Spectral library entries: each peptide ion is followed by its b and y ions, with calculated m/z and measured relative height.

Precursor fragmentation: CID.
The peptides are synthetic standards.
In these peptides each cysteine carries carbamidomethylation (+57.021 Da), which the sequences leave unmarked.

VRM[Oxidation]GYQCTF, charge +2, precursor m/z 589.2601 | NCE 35
256.177 8 b_2
267.134 17 y_2
312.152 1 b_5(2+)
376.181 2 b_6(2+)
403.212 3 b_3
427.165 22 y_3
456.197 4 b_7(2+)
460.234 5 b_4
506.721 100 b_8(2+)
539.726 3 y_8(2+)
555.223 12 y_4
623.297 17 b_5
718.286 3 y_5
751.356 36 b_6
775.308 2 y_6
911.386 22 b_7
922.343 14 y_7
1012.434 5 b_8

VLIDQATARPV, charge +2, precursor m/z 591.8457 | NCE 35
213.160 4 b_2
215.139 37 y_2
272.166 1 y_5(2+)
326.244 4 b_3
371.240 15 y_3
371.714 3 y_7(2+)
429.227 1 y_8(2+)
441.271 10 b_4
442.277 18 y_4
484.780 21 b_9(2+)
485.769 19 y_9(2+)
533.306 42 b_10(2+)
542.311 70 y_10(2+)
543.325 22 y_5
569.329 22 b_5
614.362 13 y_6
640.366 7 b_6
741.414 6 b_7
742.421 7 y_7
812.451 10 b_8
857.448 15 y_8
968.552 100 b_9
970.532 15 y_9
1065.605 1 b_10

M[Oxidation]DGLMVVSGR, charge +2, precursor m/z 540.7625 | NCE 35
175.119 4 y_1
232.140 12 y_2
263.070 18 b_2
319.172 84 y_3
320.091 24 b_3
418.241 100 y_4
433.175 40 b_4
467.245 8 y_9(2+)
517.309 88 y_5
564.216 30 b_5
648.350 99 y_6
663.284 40 b_6
761.434 19 y_7
762.352 44 b_7
818.455 26 y_8
849.384 11 b_8
906.406 1 b_9
933.482 5 y_9

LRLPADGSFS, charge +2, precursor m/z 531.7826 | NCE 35
253.118 27 y_2
270.192 10 b_2
340.150 1 y_3
362.211 1 b_7(2+)
383.277 16 b_3
397.172 16 y_4
405.727 12 b_8(2+)
475.241 2 y_9(2+)
479.261 100 b_9(2+)
480.329 1 b_4
512.199 7 y_5
551.366 12 b_5
666.393 13 b_6
680.289 11 y_7
723.415 7 b_7
793.373 18 y_8
810.447 46 b_8
957.515 8 b_9